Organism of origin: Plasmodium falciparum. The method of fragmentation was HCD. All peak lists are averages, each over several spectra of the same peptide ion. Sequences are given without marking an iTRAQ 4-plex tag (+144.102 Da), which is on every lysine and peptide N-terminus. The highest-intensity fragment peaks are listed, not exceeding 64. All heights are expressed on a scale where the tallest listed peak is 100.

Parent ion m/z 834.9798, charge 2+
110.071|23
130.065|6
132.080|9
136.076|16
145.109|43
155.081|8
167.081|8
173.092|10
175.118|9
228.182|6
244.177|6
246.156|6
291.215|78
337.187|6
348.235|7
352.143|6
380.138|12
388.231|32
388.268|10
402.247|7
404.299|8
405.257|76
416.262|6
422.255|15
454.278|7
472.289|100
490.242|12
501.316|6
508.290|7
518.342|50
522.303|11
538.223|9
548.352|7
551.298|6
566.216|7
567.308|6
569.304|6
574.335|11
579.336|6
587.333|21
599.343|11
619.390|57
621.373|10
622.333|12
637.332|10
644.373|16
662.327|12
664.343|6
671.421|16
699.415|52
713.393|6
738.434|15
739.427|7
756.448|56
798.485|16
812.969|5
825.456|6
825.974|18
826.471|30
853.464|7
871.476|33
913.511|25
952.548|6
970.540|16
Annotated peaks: 291.215 y1 +K; 405.257 y2 +N; 518.342 y3 +I; 619.390 y4 +T; 756.448 y5 +H; 871.476 y6 +D; 970.540 y7 +V; 599.343 y9++ +NL; 713.393 y11++ +LD; 244.177 b1 +V; 472.289 b3 +LD; 699.415 b5 +NL; 798.485 b6 +V; 913.511 b7 +D; 388.231 y2-NH3; 501.316 y3-NH3; 738.434 y5-H2O; 739.427 y5-NH3; 853.464 y6-H2O; 454.278 b3-H2O; 569.304 b4-NH3; 567.308 b9-H2O++; 671.421 a5; 825.974 prec-H2O++; 826.471 prec-NH3++; 110.071 H immonium; 145.109 intact tag
Best hit: VLDNLVDHTINK, 99%
Share of listed intensity explained: 71%